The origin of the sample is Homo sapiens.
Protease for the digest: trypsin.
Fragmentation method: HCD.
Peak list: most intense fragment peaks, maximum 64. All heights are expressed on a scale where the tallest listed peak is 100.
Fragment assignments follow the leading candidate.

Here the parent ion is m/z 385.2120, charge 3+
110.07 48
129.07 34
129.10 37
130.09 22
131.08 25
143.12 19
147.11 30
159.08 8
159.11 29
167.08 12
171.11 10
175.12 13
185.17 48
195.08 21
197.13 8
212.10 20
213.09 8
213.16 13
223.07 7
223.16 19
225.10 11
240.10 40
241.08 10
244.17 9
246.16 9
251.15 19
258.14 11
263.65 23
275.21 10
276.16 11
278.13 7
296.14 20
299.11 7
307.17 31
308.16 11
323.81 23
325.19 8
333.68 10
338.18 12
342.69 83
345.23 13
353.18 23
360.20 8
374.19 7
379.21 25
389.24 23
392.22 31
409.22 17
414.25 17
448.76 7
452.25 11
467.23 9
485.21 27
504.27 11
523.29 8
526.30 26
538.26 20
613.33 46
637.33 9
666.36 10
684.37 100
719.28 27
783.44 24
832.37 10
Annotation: 147.11 y1 | 276.16 y2 | 389.24 y3 | 526.30 y4 | 263.65 y4²⁺ | 613.33 y5 | 307.17 y5²⁺ | 684.37 y6 | 342.69 y6²⁺ | 783.44 y7 | 392.22 y7²⁺ | 448.76 y8²⁺ | 129.10 y1-H2O | 130.09 y1-NH3 | 258.14 y2-H2O | 666.36 y6-H2O | 333.68 y6-H2O²⁺ | 240.10 b2-H2O | 241.08 b2-NH3 | 353.18 b3-H2O | 452.25 b4-H2O | 523.29 b5-H2O | 374.19 b7-H2O²⁺ | 379.21 p-H2O³⁺ | 131.08 int AS-CO | 143.12 int VA-CO | 159.08 int AS | 171.11 int VA | 185.17 int LV-CO | 213.16 int LV | 223.16 int HL-CO | 225.10 int SH | 251.15 int HL | 278.13 int ASH-H2O | 296.14 int ASH | 338.18 int SHL | 409.22 int ASHL | 467.23 int SHLE | 110.07 imm. H
Plausible peptides: {"Q[Deamidated]QLVASHLEK": 0.75, "QQ[Deamidated]LVASHLEK": 0.20}
From protein: Dynactin subunit 2 (DCTN2, Q13561); Position in protein: 147-156; Protein's organism: Homo sapiens; Precursor neutral mass: 1152.614 Da